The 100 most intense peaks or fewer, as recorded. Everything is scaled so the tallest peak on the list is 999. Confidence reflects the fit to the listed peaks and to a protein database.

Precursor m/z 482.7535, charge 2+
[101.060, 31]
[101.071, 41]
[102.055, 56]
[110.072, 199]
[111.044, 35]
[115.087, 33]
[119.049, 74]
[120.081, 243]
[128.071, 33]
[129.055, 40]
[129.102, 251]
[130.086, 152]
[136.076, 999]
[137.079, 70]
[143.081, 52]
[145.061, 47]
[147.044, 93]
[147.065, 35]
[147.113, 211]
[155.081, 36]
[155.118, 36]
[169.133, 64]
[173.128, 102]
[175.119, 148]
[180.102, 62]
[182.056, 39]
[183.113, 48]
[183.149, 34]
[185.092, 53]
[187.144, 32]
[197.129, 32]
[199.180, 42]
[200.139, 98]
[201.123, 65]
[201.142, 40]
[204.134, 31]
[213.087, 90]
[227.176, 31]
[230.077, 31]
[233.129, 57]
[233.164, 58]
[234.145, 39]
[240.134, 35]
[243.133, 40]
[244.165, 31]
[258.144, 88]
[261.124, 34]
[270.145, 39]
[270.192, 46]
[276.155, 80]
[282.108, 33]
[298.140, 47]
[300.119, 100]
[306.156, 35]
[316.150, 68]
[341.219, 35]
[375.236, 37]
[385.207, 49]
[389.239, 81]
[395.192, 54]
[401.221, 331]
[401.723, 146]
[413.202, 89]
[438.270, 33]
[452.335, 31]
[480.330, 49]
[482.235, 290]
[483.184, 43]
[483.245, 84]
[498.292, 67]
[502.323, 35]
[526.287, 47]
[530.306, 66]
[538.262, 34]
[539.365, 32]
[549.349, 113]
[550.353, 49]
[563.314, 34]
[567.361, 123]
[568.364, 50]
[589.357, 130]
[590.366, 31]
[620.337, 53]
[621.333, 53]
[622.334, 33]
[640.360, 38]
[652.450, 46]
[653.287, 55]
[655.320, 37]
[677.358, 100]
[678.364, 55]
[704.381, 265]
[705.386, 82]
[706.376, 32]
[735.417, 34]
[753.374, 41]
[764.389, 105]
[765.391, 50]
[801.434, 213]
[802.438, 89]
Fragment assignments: 147.113 (y(1)), 276.155 (y(2)), 389.239 (y(3)), 502.323 (y(4)), 589.357 (y(5)), 704.381 (y(6)), 801.434 (y(7)), 401.221 (y(7)²⁺), 261.124 (b(2)), 129.102 (y(1)-H2O), 130.086 (y(1)-NH3), 258.144 (y(2)-H2O), 233.129 (a(2)), 282.108 (int. PDS-H2O), 298.140 (int. DSL-H2O), 300.119 (int. PDS), 316.150 (int. DSL), 413.202 (int. PDSL), 526.287 (int. PDSLL), 102.055 (immonium E), 136.076 (immonium Y), 137.079 (immonium Y+i), 401.723 (y(7)²⁺+i), 705.386 (y(6)+i), 802.438 (y(7)+i)
Candidates:
1. YPDSLLEK (99%)
Elemental formula: C44H69N9O15 | Precursor mass error: +1.2 ppm | Share of listed intensity explained: 46% | Cleavages seen: 7 of 7 | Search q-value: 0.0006 | Precursor neutral mass: 963.492 Da | Residues whose order the peaks leave open: none

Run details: Derived from Drosophila melanogaster. Proteolysis was carried out with trypsin. Fragmentation by HCD; spectra measured on Q Exactive.